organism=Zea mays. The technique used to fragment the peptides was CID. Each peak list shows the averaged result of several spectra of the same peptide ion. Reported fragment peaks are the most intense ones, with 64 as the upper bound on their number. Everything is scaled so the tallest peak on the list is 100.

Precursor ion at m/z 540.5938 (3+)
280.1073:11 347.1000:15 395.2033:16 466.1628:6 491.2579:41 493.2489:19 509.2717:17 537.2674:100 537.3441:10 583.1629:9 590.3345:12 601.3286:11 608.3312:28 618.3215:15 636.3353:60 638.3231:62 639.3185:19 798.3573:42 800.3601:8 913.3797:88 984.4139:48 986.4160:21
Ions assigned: 491.2579 -> y4, 638.3231 -> y5 +F, 798.3573 -> y6 +C[+57.0215], 913.3797 -> y7 +D, 984.4139 -> y8 +A, 395.2033 -> b4, 537.2674 -> b6 +AA, 636.3353 -> b7 +V, 618.3215 -> b7-H2O, 509.2717 -> a6, 347.1000 -> int(ADC[+57.0215]), 583.1629 -> int(DC[+57.0215]FC[+57.0215]), 639.3185 -> y5 iso1
Putative IDs:
- GHTVAAVADC[+57.0215]FC[+57.0215]LAK, 0.99
Bonds covered: 7 of 14
Residues whose order the peaks leave open: G1-V4, C12-K15